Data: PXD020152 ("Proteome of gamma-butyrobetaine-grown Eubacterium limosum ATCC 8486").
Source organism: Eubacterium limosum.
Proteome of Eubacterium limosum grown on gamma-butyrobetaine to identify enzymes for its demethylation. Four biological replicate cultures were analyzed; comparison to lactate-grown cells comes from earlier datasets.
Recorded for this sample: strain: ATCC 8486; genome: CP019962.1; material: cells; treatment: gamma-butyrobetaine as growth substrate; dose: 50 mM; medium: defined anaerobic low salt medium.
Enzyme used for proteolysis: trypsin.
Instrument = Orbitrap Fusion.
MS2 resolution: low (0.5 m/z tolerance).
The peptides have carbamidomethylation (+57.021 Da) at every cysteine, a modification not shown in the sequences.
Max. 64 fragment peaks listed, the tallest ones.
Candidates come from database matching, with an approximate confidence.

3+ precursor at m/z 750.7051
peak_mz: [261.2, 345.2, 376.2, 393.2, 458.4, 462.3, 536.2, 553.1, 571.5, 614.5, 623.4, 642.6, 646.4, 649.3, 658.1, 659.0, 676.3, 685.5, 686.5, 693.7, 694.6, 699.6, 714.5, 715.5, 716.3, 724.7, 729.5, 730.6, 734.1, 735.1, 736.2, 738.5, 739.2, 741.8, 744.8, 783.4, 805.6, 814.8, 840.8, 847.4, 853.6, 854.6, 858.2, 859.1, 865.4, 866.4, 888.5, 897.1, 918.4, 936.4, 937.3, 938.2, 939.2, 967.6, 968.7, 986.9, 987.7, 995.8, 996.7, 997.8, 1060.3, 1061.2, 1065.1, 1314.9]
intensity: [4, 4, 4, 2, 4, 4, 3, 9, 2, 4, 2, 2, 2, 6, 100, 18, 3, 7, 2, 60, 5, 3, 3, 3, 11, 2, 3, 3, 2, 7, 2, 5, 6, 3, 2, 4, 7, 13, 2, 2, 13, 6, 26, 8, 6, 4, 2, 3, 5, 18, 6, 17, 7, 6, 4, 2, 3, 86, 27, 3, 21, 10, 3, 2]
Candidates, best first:
1. MEDCSELAPLHNPANLIGIR - 99%
PTMs: only the fixed ones
Chemical formula: C95H156N28O31S2
Mass error: +0.1 ppm
From protein: Acetate kinase (ackA, A0AAC9QVB0)
Species: Eubacterium limosum
Order not fixed by the main ion series: E6-L7, P9-L10, P13-A14, G18-R20
Peak identities: 658.1 y12^2+, 995.8 y18^2+, 693.7 y13^2+, 858.2 y16^2+, 1060.3 y19^2+, 936.4 b8, 938.2 y17^2+, 853.6 y8, 814.8 y15^2+, 553.1 y10^2+, 685.5 y6, 865.4 b7, 854.6 y8 isotope, 967.6 y9, 937.3 b8 isotope, 738.5 y7-H2O, 918.4 b8-H2O, 261.2 b2, 345.2 y3, 968.7 y9 isotope, 866.4 b7 isotope, 376.2 b3, 783.4 b14^2+, 458.4 y4, 699.6 b12^2+, 897.1 b16^2+, 536.2 b4, 571.5 y5, 1314.9 y12, 686.5 y6 isotope